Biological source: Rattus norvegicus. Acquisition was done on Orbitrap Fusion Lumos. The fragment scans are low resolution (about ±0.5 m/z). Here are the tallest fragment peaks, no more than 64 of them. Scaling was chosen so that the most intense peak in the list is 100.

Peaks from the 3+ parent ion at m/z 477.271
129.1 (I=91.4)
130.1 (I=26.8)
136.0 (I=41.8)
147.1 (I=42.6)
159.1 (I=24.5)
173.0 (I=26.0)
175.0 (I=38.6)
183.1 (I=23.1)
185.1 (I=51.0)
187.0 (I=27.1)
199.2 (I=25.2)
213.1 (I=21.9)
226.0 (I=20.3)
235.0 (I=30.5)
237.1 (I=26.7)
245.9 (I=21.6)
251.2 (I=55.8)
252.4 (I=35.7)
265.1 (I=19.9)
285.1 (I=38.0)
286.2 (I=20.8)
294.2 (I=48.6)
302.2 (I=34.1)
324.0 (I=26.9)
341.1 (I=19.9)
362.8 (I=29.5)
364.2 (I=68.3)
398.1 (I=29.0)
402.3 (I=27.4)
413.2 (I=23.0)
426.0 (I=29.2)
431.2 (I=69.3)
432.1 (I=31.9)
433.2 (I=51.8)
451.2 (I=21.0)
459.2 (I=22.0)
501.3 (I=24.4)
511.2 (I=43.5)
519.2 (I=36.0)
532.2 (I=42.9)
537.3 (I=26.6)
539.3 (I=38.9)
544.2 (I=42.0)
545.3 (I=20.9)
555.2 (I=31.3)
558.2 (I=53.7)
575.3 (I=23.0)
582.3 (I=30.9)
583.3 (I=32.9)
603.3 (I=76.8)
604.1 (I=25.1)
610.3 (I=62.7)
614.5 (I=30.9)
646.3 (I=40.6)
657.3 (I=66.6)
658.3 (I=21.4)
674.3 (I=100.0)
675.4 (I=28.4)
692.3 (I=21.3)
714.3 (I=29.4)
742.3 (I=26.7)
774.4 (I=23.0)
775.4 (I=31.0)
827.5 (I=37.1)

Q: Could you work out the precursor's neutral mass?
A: 1428.791 Da, found by subtracting 1.00728 from the m/z and multiplying the difference by 3.

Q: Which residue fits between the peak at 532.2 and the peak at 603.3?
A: Gap of 71.1 observed, consistent with residue mass 71.0 for alanine (A).

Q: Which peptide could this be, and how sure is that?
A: {"M[+15.9949]REVAAVLLHFK": "99%"}

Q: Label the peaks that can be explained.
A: y1 at 147.1 | y2 at 294.2 | y3 at 431.2 | y4 at 544.2 | y5 at 657.3 | y7 at 827.5 | b3 at 433.2 | b4 at 532.2 | b5 at 603.3 | b5 2+ at 302.2 | b6 at 674.3 | y1-H2O at 129.1 | y3-H2O at 413.2 | a5 at 575.3 | b5 iso1 at 604.1 | y5 iso1 at 658.3 | b6 iso1 at 675.4

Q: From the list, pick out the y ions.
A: y1, y2, y3, y4, y5 and y7.

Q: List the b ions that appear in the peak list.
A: b3, b4, b5 and b6.